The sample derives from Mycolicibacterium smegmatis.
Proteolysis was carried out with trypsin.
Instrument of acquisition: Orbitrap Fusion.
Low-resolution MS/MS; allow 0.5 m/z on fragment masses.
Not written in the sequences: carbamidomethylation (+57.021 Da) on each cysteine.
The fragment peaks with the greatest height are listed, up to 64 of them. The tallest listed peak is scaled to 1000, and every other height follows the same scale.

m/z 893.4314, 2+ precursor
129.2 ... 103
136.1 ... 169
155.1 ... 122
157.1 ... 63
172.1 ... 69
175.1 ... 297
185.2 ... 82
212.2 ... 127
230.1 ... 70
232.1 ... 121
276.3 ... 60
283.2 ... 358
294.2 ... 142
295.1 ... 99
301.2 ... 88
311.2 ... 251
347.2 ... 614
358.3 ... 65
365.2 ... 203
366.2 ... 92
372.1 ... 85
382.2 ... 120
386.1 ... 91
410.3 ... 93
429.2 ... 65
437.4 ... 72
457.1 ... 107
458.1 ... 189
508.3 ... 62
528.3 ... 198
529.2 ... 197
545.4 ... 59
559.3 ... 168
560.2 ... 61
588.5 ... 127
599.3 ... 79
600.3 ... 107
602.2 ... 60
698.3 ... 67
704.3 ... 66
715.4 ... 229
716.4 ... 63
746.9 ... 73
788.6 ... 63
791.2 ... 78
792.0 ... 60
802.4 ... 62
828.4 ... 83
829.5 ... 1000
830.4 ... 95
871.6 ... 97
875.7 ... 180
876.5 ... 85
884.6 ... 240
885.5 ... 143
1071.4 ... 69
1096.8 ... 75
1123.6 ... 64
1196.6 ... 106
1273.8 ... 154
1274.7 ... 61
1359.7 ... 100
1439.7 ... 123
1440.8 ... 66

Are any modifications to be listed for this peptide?
No, none to report.

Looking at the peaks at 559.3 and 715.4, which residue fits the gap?
They sit 156.1 apart, and that matches arginine (R) (residue mass 156.1).

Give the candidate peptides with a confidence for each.
GPGVVYGYYDRPDATR
Probability correct: 0.99
Other candidates: none

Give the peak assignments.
[(136.1, "imm. Y"), (155.1, "b2"), (157.1, "y1-18"), (175.1, "y1"), (212.2, "b3"), (276.3, "y2"), (283.2, "a4"), (294.2, "b4-17"), (311.2, "b4"), (347.2, "y3"), (410.3, "b5"), (545.4, "a6"), (559.3, "y5"), (560.2, "y5+i"), (602.2, "a7"), (698.3, "y6-17"), (715.4, "y6"), (716.4, "y6+i"), (830.4, "y7"), (884.6, "p-18^2"), (1071.4, "b10"), (1196.6, "y10-17"), (1359.7, "y11-17"), (1439.7, "b13"), (1440.8, "b13+i")]

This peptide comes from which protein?
Long-chain-fatty-acid--CoA ligase FadD13 (MSMEG_4112, A0QZQ6), residues 408 to 423 (not unique: other genes encoding it, 1).

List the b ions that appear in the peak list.
b2, b3, b4, b5, b10 and b13.

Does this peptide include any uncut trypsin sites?
The peptide contains none.

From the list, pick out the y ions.
y1, y2, y3, y5, y6 and y7.